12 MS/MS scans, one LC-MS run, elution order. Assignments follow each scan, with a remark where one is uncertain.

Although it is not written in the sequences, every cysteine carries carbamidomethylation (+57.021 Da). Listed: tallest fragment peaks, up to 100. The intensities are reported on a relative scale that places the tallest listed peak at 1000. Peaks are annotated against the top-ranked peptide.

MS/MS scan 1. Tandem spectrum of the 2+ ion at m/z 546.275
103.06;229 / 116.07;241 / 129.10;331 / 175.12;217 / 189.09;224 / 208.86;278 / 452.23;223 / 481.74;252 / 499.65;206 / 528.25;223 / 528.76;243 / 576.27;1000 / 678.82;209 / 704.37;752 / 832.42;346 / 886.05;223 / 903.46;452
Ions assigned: 175.12 is y1 | 576.27 is y5 | 704.37 is y6 | 832.42 is y7 | 903.46 is y8 | 452.23 is y8++ | 189.09 is b2
Proposed sequence: STAQKNESAR
Posterior probability: 99%
Intensity explained: 57% | Protein's organism: Homo sapiens | Order taken from the database: S1-T2, N6-A9

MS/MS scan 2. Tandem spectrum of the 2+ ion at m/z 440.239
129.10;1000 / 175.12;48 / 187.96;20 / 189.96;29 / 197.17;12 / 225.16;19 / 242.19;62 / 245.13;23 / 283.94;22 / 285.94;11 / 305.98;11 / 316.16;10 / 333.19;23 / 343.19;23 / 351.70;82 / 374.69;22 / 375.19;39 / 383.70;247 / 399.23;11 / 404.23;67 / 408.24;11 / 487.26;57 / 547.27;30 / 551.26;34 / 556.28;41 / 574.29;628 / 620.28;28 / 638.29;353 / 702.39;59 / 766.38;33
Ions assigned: 175.12 is y1 | 333.19 is y3 | 404.23 is y4 | 551.26 is y5 | 638.29 is y6 | 766.38 is y7 | 383.70 is y7++ | 242.19 is b2 | 245.13 is y2-NH3 | 316.16 is y3-NH3 | 487.26 is y5-CH4SO | 574.29 is y6-CH4SO | 620.28 is y6-H2O | 702.39 is y7-CH4SO | 351.70 is y7-CH4SO++ | 374.69 is y7-H2O++ | 375.19 is y7-NH3++ | 225.16 is b2-NH3 | 408.24 is precursor-CH4SO++
Proposed sequence: IKSM[Oxidation]AASR
Posterior probability: 99%
Intensity explained: 60% | Protein's organism: Homo sapiens | Order taken from the database: A6-S7

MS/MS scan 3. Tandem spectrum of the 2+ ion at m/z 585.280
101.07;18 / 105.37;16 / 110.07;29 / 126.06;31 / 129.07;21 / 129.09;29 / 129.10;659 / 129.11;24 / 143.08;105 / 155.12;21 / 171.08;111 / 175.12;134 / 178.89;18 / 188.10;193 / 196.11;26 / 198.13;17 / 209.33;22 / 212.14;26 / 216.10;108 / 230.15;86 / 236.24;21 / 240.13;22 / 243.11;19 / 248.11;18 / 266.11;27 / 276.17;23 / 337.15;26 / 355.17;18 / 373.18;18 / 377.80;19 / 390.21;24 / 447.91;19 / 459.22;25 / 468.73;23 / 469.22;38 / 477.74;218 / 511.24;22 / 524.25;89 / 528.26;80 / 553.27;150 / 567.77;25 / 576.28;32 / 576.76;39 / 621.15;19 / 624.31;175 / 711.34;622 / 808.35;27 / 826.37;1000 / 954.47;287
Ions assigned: 175.12 is y1 | 276.17 is y2 | 390.21 is y3 | 553.27 is y4 | 624.31 is y5 | 711.34 is y6 | 826.37 is y7 | 954.47 is y8 | 477.74 is y8++ | 528.26 is y9++ | 216.10 is b2 | 459.22 is b4 | 373.18 is y3-NH3 | 808.35 is y7-H2O | 468.73 is y8-H2O++ | 469.22 is y8-NH3++ | 188.10 is a2 | 576.28 is precursor-H2O++ | 576.76 is precursor-NH3++ | 212.14 is int. TK-H2O | 230.15 is int. TK | 129.11 is R immonium
Proposed sequence: NTKDSAYNTR
Posterior probability: 99%
Intensity explained: 70% | Protein's organism: Homo sapiens | Order taken from the database: none

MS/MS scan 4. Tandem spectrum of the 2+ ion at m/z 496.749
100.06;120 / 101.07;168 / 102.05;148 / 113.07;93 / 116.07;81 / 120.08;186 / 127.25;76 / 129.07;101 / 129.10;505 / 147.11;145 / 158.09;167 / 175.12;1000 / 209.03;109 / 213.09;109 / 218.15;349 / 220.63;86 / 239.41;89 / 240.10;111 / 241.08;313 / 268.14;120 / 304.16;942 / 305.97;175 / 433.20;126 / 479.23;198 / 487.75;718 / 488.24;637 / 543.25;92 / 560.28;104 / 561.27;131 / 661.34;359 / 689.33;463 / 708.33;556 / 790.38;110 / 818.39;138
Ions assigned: 175.12 is y1 | 304.16 is y2 | 433.20 is y3 | 561.27 is y4 | 708.33 is y5 | 560.28 is b4 | 689.33 is b5 | 818.39 is b6 | 158.09 is y1-NH3 | 543.25 is y4-H2O | 268.14 is b2-NH3 | 101.07 is a1 | 661.34 is a5 | 790.38 is a6 | 487.75 is precursor-H2O++ | 488.24 is precursor-NH3++ | 102.05 is E immonium | 120.08 is F immonium
Proposed sequence: QRFQEER
Posterior probability: 99%
Intensity explained: 70% | Protein's organism: Homo sapiens | Order taken from the database: Q1-R2

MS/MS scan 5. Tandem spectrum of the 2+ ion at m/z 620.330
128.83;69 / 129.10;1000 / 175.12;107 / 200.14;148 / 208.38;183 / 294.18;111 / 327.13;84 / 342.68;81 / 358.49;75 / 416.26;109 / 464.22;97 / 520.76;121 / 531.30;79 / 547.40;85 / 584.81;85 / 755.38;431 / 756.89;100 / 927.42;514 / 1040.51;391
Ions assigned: 175.12 is y1 | 416.26 is y3 | 755.38 is y6 | 927.42 is y8 | 464.22 is y8++ | 1040.51 is y9 | 520.76 is y9++ | 584.81 is y10++ | 200.14 is b2
Proposed sequence: AKLGDSHDLQR
Posterior probability: 90%
Intensity explained: 52% | Protein's organism: Homo sapiens | Order taken from the database: G4-D5, S6-D8, L9-Q10

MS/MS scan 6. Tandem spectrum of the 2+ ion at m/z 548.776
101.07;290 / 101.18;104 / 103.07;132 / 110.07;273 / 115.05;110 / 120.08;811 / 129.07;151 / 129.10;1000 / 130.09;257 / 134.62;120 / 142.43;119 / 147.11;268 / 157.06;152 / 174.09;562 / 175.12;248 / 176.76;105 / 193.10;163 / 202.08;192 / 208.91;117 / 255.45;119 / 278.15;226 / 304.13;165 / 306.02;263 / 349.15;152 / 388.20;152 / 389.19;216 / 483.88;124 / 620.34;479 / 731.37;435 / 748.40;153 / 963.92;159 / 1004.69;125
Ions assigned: 147.11 is y1 | 278.15 is y2 | 620.34 is y5 | 748.40 is y6 | 202.08 is b2 | 349.15 is b3 | 129.10 is y1-H2O | 130.09 is y1-NH3 | 388.20 is y3-H2O | 389.19 is y3-NH3 | 731.37 is y6-NH3 | 174.09 is a2 | 101.07 is Q immonium | 120.08 is F immonium
Proposed sequence: NSFQTLQMK
Posterior probability: 99%
Intensity explained: 65% | Protein's organism: Homo sapiens | Order taken from the database: N1-S2, T5-Q7

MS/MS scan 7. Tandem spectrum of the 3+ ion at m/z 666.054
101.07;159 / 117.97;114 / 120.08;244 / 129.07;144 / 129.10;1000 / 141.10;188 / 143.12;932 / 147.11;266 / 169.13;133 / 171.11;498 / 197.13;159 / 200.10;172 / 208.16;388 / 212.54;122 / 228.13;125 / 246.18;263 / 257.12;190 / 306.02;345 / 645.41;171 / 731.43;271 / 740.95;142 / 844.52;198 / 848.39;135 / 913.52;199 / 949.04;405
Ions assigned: 147.11 is y1 | 246.18 is y2 | 731.43 is y7 | 844.52 is y8 | 913.52 is y18++ | 949.04 is y19++ | 171.11 is b2 | 228.13 is b3 | 129.10 is y1-H2O | 143.12 is a2 | 129.07 is int. AG | 200.10 is int. AQ | 257.12 is int. GAQ | 101.07 is Q immonium
Proposed sequence: VAGAQIQGAKEVLASDLVVK
Posterior probability: 90%
Intensity explained: 69% | Protein's organism: Homo sapiens | Order taken from the database: A4-V12, A14-V18

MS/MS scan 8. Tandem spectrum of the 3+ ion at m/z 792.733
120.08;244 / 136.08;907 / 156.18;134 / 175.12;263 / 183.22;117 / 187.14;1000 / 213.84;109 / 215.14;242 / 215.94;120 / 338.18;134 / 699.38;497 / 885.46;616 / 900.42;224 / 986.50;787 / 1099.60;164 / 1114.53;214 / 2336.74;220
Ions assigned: 175.12 is y1 | 338.18 is y2 | 699.38 is y5 | 885.46 is y6 | 986.50 is y7 | 1099.60 is y8 | 215.14 is b2 | 1114.53 is b10 | 187.14 is a2 | 120.08 is F immonium | 136.08 is Y immonium
Proposed sequence: TIENKQDAVDYLTWTFLYR
Posterior probability: 90%
Intensity explained: 85% | Protein's organism: Homo sapiens | Order taken from the database: T1-I2, E3-D10, T15-L17

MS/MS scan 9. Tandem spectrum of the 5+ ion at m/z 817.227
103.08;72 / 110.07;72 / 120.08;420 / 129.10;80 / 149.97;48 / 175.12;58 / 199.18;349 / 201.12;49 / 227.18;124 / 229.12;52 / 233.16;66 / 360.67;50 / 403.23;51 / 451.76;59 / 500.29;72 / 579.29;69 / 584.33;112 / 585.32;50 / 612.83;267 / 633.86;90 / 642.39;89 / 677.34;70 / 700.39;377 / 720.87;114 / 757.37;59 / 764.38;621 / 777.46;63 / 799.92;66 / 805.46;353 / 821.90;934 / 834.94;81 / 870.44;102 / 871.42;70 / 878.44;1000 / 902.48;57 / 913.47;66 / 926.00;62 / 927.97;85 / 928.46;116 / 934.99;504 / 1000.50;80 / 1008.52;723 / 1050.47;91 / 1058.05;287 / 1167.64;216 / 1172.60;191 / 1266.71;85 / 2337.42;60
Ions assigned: 175.12 is y1 | 700.39 is y6 | 612.83 is y11++ | 677.34 is y12++ | 720.87 is y13++ | 764.38 is y14++ | 821.90 is y15++ | 878.44 is y16++ | 934.99 is y17++ | 1008.52 is y18++ | 1058.05 is y19++ | 227.18 is b2 | 642.39 is b6 | 805.46 is b7 | 403.23 is b7++ | 451.76 is b8++ | 500.29 is b9++ | 1167.64 is b11 | 584.33 is b11++ | 1266.71 is b12 | 633.86 is b12++ | 834.94 is b16++ | 870.44 is b17++ | 927.97 is b18++ | 926.00 is y17-H2O++ | 199.18 is a2 | 777.46 is a7 | 201.12 is int. VE-CO | 229.12 is int. VE | 110.07 is H immonium | 120.08 is F immonium
Proposed sequence: LLASTRYPPPAVESDAADIVFLIDSSEGVRPDGFAHIR
Posterior probability: 98%
Intensity explained: 85% | Protein's organism: Homo sapiens | Order taken from the database: A3-R6, P10-A11, E13-A16, G28-D32, G33-I37

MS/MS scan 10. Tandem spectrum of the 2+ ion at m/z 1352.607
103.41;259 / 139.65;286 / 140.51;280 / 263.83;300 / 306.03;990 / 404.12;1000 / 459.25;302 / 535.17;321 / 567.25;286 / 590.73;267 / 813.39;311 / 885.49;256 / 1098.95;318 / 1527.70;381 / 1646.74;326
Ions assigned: 567.25 is y4 | 813.39 is y6 | 1527.70 is y13 | 404.12 is b3 | 535.17 is b4
Proposed sequence: CQDMVMAELVNSGEDVLVFYNDR
Posterior probability: 60%

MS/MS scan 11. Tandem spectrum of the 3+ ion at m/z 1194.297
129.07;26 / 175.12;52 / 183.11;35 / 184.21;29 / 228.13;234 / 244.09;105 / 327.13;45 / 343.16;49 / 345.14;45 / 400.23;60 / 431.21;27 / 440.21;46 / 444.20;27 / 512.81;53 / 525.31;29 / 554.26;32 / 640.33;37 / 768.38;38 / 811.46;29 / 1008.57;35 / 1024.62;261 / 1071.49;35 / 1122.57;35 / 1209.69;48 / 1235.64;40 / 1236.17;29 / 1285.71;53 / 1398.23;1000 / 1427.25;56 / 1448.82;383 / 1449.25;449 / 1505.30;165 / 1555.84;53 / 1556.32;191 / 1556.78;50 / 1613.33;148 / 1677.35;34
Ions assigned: 175.12 is y1 | 1024.62 is y10 | 512.81 is y10++ | 1209.69 is y12 | 1122.57 is y21++ | 1398.23 is y26++ | 1505.30 is y28++ | 1555.84 is y29++ | 1613.33 is y30++ | 1677.35 is y31++ | 129.07 is b2 | 228.13 is b3 | 554.26 is b6-H2O | 768.38 is b8-H2O | 244.09 is int. QD | 327.13 is int. QDT-H2O | 343.16 is int. VQD | 345.14 is int. QDT | 431.21 is int. DTLT | 444.20 is int. VQDT
Proposed sequence: GAVQDTLTPEVLLSAMREELSMGQPPASLGTLLR
Posterior probability: 90%
Intensity explained: 61% | Protein's organism: Homo sapiens | Order taken from the database: G1-A2, L7-T8, P9-L13, S14-M22, G23-Q24, P25-L33

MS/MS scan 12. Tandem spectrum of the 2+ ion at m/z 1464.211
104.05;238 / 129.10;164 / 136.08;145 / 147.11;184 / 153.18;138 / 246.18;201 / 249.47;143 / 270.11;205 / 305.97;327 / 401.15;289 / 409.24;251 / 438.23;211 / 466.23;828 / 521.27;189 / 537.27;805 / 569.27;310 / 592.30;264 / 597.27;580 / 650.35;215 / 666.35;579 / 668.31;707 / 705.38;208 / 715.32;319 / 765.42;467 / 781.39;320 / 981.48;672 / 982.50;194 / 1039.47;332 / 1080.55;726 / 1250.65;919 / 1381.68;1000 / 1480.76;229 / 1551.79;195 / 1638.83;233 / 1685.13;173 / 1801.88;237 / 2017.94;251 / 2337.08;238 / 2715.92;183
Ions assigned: 147.11 is y1 | 246.18 is y2 | 409.24 is y3 | 666.35 is y5 | 765.42 is y6 | 981.48 is y8 | 1080.55 is y9 | 1250.65 is y11 | 1381.68 is y12 | 1480.76 is y13 | 1551.79 is y14 | 1638.83 is y15 | 1801.88 is y16 | 2017.94 is y18 | 401.15 is b4 | 597.27 is b6 | 668.31 is b7 | 781.39 is b8 | 1039.47 is b10 | 569.27 is a6 | 270.11 is int. PDG | 466.23 is int. PDGPV | 104.05 is M immonium | 136.08 is Y immonium
Proposed sequence: MPDGPVALEESYSAVMGIVSEVEQYVK
Posterior probability: 99%
Intensity explained: 73% | Protein's organism: Homo sapiens | Order taken from the database: M1-G4, P5-V6, G17-I18, S20-E21, E23-Q24

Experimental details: The sample under study is from Homo sapiens. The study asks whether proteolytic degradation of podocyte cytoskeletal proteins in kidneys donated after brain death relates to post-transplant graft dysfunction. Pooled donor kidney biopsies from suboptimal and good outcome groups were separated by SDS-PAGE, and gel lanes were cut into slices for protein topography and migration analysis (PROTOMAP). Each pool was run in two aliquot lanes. The digestion used trypsin. The experiment used Q Exactive HF as its mass spectrometer.